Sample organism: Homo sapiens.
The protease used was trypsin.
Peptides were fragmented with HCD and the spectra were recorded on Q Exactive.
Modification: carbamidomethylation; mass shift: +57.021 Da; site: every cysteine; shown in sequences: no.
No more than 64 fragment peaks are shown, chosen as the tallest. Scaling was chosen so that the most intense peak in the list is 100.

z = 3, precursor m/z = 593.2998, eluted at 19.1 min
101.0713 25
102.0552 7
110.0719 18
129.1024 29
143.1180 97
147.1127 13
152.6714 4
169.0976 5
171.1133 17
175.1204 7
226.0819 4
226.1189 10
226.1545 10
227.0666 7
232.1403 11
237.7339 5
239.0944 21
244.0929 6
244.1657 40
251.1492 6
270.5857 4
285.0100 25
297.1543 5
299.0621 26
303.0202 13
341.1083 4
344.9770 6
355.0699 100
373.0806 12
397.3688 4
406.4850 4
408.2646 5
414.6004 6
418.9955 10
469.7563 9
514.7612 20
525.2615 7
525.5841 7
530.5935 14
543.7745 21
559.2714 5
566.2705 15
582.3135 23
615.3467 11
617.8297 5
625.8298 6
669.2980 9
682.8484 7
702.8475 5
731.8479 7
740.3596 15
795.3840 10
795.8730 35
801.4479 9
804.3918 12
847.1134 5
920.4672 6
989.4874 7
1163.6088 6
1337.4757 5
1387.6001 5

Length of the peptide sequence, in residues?
Residues: 16.

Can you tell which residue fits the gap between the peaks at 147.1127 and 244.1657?
Gap of 97.0530 observed, consistent with residue mass 97.0528 for proline (P).

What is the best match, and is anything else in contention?
1. GIQDNSPQHSVENKPK, probability 99%

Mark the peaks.
101.07 imm(Q)
102.06 imm(E)
110.07 imm(H)
129.10 y1-H2O
143.12 a2
147.11 y1
171.11 b2
226.15 y2-H2O
244.17 y2
469.76 y8 2+
582.31 y10 2+
615.35 y5
625.83 y11 2+
682.85 y12 2+
731.85 y13-NH3 2+
740.36 y13 2+
795.38 y14-H2O 2+
795.87 y14-NH3 2+
801.45 y7
804.39 y14 2+
1163.61 y10

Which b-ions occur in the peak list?
b2.

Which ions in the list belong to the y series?
y1, y2, y5, y7, y8, y10, y11, y12, y13 and y14.